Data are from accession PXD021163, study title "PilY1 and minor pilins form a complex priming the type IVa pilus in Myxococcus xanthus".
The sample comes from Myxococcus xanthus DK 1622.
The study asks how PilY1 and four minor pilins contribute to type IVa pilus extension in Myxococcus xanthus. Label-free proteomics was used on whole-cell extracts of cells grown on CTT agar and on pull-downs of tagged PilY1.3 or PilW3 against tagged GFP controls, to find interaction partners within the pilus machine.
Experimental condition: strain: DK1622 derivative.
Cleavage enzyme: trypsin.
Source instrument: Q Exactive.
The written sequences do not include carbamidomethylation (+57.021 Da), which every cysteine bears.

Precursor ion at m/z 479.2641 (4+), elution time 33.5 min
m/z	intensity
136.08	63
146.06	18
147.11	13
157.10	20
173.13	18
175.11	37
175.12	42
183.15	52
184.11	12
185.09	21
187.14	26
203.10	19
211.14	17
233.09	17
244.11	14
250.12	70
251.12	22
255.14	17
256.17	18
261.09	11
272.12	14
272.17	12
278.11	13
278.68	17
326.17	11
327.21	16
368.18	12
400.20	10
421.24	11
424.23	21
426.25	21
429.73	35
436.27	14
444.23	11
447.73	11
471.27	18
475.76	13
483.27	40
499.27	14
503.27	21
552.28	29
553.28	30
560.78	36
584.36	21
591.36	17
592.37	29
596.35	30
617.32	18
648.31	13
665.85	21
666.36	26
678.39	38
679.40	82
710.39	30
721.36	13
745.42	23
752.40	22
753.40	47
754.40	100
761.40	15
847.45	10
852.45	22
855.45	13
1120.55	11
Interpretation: IKGWVPIDGTHNLGPGPR
Match probability: 0.99
Elemental formula: C87H136N26O23 | Precursor mass error: +0.1 ppm | Cleavages seen: 11 of 17 | Protein match: succinate dehydrogenase (sdhB, Q1D6J0) | Neutral mass: 1913.027 Da | Residues the ladder does not order: I1-V5, G9-T10, P15-G16
Identified fragments:
175.12 → y(1)
255.14 → y(2)-NH3
272.17 → y(2)
326.17 → int PID
424.23 → y(8)++
426.25 → y(4)
444.23 → y(13)+++
471.27 → int KGWV
483.27 → y(5)
503.27 → y(10)++
560.78 → y(11)++
584.36 → b(5)
596.35 → y(6)
617.32 → y(12)++
665.85 → y(13)++
710.39 → y(7)
847.45 → y(8)
1120.55 → y(11)